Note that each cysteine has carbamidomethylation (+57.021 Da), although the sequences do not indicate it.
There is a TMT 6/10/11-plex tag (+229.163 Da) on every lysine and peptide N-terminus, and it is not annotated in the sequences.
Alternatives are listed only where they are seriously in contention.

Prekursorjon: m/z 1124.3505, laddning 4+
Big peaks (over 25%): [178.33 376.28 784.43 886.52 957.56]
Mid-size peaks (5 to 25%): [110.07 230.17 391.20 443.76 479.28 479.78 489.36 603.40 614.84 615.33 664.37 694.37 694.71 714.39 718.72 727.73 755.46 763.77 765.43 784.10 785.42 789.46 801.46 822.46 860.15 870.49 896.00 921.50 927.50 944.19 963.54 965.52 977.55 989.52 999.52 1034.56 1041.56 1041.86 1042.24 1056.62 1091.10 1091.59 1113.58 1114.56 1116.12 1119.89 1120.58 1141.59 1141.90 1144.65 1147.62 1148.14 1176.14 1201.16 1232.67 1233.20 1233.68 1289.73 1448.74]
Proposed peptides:
1) GQQLVM[Oxidation]MPNKHNVEVLGILSDDVETDTVAPGENLK | tentative, 60%
2) GQQLVMM[Oxidation]PNKHNVEVLGILSDDVETDTVAPGENLK | speculative, 30%
Same sequence; the site is what is uncertain.
Protein match: Eukaryotic peptide chain release factor GTP-binding subunit ERF3A (GSPT1, P15170)
Measured neutral mass: 4493.373 Da
Labelled peaks (first sequence):
110.07 → imm H
230.17 → intact tag
376.28 → y(1)
443.76 → y(6)++
479.28 → y(7)++
479.78 → y(7)++ iso1
489.36 → y(2)
603.40 → y(3)
694.37 → b(14)+++
694.71 → b(14)+++ iso1
755.46 → b(5)
784.10 → b(17)+++
784.43 → b(17)+++ iso1
789.46 → y(5)
886.52 → y(6)
957.56 → y(7)
1056.62 → y(8)

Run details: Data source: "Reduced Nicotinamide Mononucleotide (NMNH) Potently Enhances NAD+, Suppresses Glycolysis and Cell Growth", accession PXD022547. Sample: Homo sapiens. Experimental condition: material: cultured cells. Protein cleavage by trypsin. Mass spectrometer: Orbitrap Fusion Lumos. Fragmentation method: HCD.